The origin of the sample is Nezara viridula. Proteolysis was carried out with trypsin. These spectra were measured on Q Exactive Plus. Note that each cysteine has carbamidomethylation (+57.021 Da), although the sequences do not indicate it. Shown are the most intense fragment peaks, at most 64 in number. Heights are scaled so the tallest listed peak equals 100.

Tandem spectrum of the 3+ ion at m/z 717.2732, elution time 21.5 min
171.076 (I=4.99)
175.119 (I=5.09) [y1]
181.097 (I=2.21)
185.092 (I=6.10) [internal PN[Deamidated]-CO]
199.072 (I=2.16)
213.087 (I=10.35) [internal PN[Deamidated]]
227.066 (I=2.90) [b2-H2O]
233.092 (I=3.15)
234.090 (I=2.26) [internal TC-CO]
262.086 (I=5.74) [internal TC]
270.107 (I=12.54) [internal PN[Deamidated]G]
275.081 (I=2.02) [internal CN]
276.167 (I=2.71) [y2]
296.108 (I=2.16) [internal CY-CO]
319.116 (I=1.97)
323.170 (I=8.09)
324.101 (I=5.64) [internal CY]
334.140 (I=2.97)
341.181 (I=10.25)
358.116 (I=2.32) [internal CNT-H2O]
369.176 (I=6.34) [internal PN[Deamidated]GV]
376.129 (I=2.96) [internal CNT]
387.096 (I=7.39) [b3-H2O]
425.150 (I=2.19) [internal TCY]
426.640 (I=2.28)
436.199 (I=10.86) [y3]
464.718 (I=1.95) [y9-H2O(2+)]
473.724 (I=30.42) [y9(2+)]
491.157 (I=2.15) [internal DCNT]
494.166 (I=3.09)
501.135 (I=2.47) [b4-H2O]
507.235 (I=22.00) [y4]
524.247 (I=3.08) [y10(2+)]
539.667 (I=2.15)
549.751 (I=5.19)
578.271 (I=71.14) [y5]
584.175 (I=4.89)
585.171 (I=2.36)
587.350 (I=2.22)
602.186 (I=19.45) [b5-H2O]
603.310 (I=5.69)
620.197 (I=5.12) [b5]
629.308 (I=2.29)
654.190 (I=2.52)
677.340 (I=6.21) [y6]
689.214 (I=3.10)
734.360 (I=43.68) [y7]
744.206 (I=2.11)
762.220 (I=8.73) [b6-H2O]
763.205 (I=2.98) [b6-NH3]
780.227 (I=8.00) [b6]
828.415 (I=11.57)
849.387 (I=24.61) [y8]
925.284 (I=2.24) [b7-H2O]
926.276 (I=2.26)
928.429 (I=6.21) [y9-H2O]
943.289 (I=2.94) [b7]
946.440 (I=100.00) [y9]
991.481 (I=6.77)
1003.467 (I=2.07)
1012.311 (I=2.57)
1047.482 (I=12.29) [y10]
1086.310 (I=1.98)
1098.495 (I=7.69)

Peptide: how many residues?
18 residues in total.

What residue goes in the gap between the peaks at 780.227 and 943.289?
With a residue mass of 163.063, tyrosine (Y) matches the gap of 163.062.

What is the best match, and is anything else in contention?
EDCNTCYCTPN[Deamidated]GVAACTR [0.99]